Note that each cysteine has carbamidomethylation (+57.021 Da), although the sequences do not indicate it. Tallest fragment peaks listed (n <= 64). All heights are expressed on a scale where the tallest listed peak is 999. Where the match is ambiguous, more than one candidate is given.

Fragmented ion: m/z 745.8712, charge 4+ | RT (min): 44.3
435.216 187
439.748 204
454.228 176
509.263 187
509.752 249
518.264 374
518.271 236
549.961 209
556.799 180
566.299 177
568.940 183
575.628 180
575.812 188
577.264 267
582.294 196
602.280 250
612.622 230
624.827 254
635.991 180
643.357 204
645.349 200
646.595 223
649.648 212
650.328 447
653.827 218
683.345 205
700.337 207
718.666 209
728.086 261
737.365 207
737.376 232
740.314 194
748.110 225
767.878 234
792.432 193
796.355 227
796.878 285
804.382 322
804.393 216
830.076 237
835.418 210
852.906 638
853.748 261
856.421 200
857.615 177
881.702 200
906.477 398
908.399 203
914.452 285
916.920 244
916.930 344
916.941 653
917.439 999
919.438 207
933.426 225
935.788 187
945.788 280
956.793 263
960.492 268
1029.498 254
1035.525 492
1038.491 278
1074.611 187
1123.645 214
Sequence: IQTHIQANEIQICRDQVENLDWEK
Certainty: 0.90
Error: +1.6 ppm
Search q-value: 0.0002
From protein: DRTGG domain-containing protein (NEF87_001704, A0ABY6HSH7)
Species: Candidatus Lokiarchaeum
Identified fragments:
b(9)-H2O²⁺ 509.263
b(9)-NH3²⁺ 509.752
b(9)²⁺ 518.264
b(10)-NH3²⁺ 566.299
y(13)³⁺ 568.940
y(4) 577.264
b(16)³⁺ 650.328
b(17)³⁺ 683.345
b(7) 792.432
y(12)²⁺ 796.355
y(6) 804.393
y(13)²⁺ 852.906
b(8) 906.477
y(14)²⁺ 916.930
y(7) 933.426
y(16)-NH3²⁺ 1029.498
b(9) 1035.525

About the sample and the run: The sample was taken from Candidatus Lokiarchaeum ossiferum. Proteins were subjected to digestion with trypsin. The mass spectrometer used for acquisition was timsTOF HT.